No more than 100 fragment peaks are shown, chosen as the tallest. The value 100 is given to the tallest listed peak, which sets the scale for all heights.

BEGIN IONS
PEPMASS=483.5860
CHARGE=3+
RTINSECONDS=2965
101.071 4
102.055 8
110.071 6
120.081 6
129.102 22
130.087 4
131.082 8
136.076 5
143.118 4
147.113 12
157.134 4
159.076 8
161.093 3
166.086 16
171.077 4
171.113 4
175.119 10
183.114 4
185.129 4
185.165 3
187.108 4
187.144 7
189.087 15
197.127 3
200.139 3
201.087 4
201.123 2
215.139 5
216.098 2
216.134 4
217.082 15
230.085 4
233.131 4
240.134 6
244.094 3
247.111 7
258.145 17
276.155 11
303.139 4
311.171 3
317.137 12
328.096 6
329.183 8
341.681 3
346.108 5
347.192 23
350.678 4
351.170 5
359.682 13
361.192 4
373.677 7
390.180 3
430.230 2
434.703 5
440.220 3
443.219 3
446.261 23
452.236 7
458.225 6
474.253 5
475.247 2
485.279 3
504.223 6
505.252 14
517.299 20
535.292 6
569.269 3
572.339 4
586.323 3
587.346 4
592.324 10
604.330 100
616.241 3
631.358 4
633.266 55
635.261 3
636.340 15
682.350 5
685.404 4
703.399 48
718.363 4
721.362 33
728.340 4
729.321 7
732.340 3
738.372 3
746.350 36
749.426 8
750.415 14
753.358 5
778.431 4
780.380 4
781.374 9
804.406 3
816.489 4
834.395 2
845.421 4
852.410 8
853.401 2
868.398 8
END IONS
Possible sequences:
#1 M[Oxidation]NKNELVSAVAEK | 99%
Molecular formula: C60H105N17O22S; Calculated mass: 1447.7341 Da; Mass error: +1.4 ppm
Peaks accounted for: y1 = 147.113, y2 = 276.155, y3 = 347.192, y4 = 446.261, y5 = 517.299, y6 = 604.330, y7 = 703.399, y8 = 816.489, b3 = 390.180, b4 = 504.223, b5 = 633.266, b5 2+ = 317.137, b6 = 746.350, b6 2+ = 373.677, b7 = 845.421, y1-H2O = 129.102, y1-NH3 = 130.087, y2-H2O = 258.145, y3-H2O = 329.183, y6-H2O = 586.323, b5-CH4SO = 569.269, b5-NH3 = 616.241, b6-CH4SO = 682.350, b6-H2O = 728.340, b6-NH3 = 729.321, internal-SA-CO = 131.082, internal-AV-CO = 143.118, internal-SA = 159.076, internal-AV = 171.113, internal-VS = 187.108, internal-AE = 201.087, internal-NE-CO = 216.098, internal-NE = 244.094, immonium E = 102.055

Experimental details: Proteolytic enzyme: trypsin. MS2 spectra: HCD, acquired on Orbitrap Exploris 480.